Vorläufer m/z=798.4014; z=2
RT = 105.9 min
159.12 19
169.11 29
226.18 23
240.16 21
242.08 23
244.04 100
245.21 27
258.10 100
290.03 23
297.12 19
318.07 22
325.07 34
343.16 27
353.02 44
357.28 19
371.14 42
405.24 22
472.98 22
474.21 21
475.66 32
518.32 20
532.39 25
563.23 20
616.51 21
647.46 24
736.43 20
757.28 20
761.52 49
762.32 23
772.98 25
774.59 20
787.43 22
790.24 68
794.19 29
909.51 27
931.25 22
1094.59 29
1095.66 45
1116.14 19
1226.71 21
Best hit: EGALMWFDAFAIPK (strong, 90%)
Modified residues: none | Theoretical neutral mass: 1594.7854 Da | Precursor mass error: +1.8 ppm | Cleavages seen: 6 of 13 | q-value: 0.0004
Peak labels: 159.12 -> immonium W | 169.11 -> b2-H2O | 226.18 -> y2-H2O | 240.16 -> b3-H2O | 244.04 -> y2 | 258.10 -> b3 | 343.16 -> a4 | 357.28 -> y3 | 371.14 -> b4 | 761.52 -> y7 | 790.24 -> precursor-NH3^2 | 1094.59 -> y9

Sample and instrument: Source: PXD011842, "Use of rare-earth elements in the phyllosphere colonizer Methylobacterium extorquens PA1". Sample from Methylorubrum extorquens PA1. Conditions of this sample: strain: PA1; material: bacterial cells; setting: in planta (Arabidopsis thaliana phyllosphere). The sample was digested using trypsin. These are HCD spectra acquired on Orbitrap Fusion. The fragment scans are low resolution (about ±0.5 m/z).